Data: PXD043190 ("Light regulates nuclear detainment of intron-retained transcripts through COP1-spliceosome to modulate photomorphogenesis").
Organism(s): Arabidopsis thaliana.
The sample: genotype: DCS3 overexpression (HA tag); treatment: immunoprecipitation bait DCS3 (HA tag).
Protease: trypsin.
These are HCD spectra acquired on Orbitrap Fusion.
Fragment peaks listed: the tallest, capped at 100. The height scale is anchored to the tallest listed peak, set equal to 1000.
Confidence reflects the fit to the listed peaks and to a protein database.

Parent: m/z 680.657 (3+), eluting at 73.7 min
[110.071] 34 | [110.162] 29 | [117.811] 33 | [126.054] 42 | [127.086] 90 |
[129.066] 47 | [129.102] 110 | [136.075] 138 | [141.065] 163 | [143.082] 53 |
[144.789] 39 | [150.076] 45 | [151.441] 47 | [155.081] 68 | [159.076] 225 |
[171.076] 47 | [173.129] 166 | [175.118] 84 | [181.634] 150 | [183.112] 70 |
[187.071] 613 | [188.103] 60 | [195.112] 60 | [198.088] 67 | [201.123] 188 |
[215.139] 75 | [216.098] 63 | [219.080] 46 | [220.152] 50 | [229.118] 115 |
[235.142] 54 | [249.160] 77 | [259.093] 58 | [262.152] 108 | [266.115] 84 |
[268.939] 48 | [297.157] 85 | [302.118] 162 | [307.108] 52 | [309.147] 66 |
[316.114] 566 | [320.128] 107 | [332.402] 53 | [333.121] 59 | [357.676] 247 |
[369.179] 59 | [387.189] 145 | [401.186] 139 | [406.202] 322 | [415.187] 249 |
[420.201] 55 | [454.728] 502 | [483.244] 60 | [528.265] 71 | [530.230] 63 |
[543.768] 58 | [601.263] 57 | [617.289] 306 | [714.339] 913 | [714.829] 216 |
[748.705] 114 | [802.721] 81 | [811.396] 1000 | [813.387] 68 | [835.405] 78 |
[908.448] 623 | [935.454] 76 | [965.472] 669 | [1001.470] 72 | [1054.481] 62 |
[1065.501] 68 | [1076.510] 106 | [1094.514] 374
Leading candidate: GEEVISMTVEGPPPPEESR (0.99)
Molecular formula: C86H138N22O33S | Matched intensity: 74% | Bonds covered: 12 of 18 | Precursor neutral mass: 2038.949 Da | Stretches of unproven order: G1-E2, S6-V9, P15-E17
Matched peaks: 175.118: y1, 262.152: y2, 617.289: y5, 309.147: y5++, 714.339: y6, 357.676: y6++, 811.396: y7, 406.202: y7++, 908.448: y8, 454.728: y8++, 965.472: y9, 483.244: y9++, 1094.514: y10, 813.387: y15++, 187.071: b2, 316.114: b3, 415.187: b4, 528.265: b5, 1076.510: y10-H2O, 159.076: a2, 387.189: a4, 127.086: internal GP-CO, 155.081: internal GP, 173.129: internal IS-CO, 183.112: internal IS-H2O, 195.112: internal PP, 201.123: internal IS, 219.080: internal SM, 229.118: internal EV, 259.093: internal EE, 302.118: internal SMT-H2O, 320.128: internal SMT